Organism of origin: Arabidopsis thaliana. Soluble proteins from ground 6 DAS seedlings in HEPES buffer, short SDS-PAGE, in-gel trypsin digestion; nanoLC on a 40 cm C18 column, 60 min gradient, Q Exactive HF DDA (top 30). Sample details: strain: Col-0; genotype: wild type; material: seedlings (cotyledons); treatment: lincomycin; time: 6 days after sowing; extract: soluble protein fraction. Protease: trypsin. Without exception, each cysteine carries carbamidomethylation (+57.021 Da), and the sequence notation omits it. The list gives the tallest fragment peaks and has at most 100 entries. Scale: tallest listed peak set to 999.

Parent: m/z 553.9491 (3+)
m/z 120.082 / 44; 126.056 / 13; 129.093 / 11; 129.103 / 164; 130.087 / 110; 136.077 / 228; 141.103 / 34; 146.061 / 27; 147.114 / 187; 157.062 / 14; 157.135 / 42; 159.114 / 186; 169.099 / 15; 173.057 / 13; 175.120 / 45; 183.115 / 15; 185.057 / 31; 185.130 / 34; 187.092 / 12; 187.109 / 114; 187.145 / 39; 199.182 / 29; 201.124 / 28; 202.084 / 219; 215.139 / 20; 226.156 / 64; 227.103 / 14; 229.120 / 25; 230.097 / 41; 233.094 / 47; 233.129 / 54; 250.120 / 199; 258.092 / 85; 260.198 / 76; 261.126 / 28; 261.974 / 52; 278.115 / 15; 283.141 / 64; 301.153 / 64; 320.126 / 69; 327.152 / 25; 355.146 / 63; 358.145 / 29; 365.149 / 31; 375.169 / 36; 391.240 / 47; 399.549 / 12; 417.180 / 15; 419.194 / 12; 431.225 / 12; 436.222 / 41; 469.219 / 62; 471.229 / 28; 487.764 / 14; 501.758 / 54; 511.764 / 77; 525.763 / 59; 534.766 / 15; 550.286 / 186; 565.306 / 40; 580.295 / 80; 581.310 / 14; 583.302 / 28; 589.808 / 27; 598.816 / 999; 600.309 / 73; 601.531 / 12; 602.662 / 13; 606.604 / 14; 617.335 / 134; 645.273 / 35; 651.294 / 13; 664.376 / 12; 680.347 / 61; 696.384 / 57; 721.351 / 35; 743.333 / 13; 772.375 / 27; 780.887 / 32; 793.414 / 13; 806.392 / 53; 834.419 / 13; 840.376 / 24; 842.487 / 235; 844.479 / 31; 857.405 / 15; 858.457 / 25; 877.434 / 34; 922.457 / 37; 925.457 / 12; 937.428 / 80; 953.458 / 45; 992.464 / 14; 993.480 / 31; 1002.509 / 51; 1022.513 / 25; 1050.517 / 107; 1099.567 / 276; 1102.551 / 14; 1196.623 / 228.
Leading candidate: VSNYPPCPKPEMIK 99%
Molecular formula: C74H118N18O21S2
Monoisotopic mass: 1658.8160 Da
Bond coverage: 11 of 13
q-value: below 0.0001
Observed mass: 1658.825 Da
Order taken from the database: P8-K9, P10-E11
Fragment annotation:
mz,ion
147.114,y1 +K
260.198,y2 +I
391.240,y3 +M
617.335,y5 +PE
842.487,y7 +PK
1002.509,y8 +C
501.758,y8++
1099.567,y9 +P
550.286,y9++
1196.623,y10 +P
598.816,y10++
680.347,y11++ +Y
780.887,y13++ +SN
187.109,b2 +VS
301.153,b3 +N
129.103,y1-H2O
130.087,y1-NH3
600.309,y5-NH3
589.808,y10-H2O++
772.375,y13-NH3++
169.099,b2-H2O
283.141,b3-H2O
159.114,a2
202.084,internal SN
226.156,internal PK
227.103,internal PE
230.097,internal PC-CO
233.129,internal YP-CO
250.120,internal NY-CO
258.092,internal PC
261.126,internal YP
278.115,internal NY
355.146,internal PPC
358.145,internal PEM
365.149,internal SNY
375.169,internal NYP
471.229,internal PEMI
580.295,internal PPCPK
136.077,immonium Y